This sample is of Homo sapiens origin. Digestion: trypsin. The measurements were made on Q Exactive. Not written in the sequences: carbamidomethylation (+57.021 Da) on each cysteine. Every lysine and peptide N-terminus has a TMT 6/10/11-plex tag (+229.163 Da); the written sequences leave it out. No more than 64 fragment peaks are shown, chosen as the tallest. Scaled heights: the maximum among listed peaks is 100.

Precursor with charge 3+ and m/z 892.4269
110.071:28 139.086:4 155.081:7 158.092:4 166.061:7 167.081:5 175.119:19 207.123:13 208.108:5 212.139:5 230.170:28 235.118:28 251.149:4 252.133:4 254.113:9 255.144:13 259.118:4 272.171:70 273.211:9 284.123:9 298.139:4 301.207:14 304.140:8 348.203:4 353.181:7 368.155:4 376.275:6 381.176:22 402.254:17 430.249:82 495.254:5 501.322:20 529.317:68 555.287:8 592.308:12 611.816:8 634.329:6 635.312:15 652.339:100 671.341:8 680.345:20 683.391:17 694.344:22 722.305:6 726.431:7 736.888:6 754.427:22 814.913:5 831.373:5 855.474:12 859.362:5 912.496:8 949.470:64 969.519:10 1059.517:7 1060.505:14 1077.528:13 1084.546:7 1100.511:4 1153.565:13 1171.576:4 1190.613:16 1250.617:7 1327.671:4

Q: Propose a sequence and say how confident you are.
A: AEVPGATGGDS[Phospho]PHLQPAEPPGEPR
Confidence: high

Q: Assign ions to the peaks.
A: 110.071 Imm-H, 155.081 internal PG, 158.092 y1-NH3, 175.119 y1, 207.123 internal PH-CO, 230.170 intact tag, 235.118 internal PH, 251.149 internal HL, 252.133 internal PPG, 255.144 y2-NH3, 272.171 y2, 273.211 a1, 284.123 internal PGE, 298.139 internal PAE, 301.207 b1, 348.203 internal PHL, 381.176 internal EPPG, 402.254 a2, 430.249 b2, 501.322 a3, 529.317 b3, 555.287 y5, 634.329 y6-H2O, 635.312 y6-NH3, 652.339 y6, 683.391 b5, 694.344 b13-H3PO4++, 726.431 a6, 754.427 b6, 814.913 b15-H3PO4++, 855.474 b7, 912.496 b8, 949.470 y9, 969.519 b9, 1059.517 y10-H2O, 1060.505 y10-NH3, 1077.528 y10, 1084.546 b10, 1100.511 b20-H2O++, 1153.565 b11-H3PO4, 1190.613 y11, 1250.617 b12-H3PO4, 1327.671 y12

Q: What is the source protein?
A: Myelin expression factor 2 (MYEF2, Q9P2K5), residues 7 to 30.

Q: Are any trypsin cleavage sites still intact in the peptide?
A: No.

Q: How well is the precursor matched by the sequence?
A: -0.1 ppm, based on a calculated m/z of 892.4270.

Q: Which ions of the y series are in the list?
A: y1, y2, y5, y6, y9, y10, y11 and y12.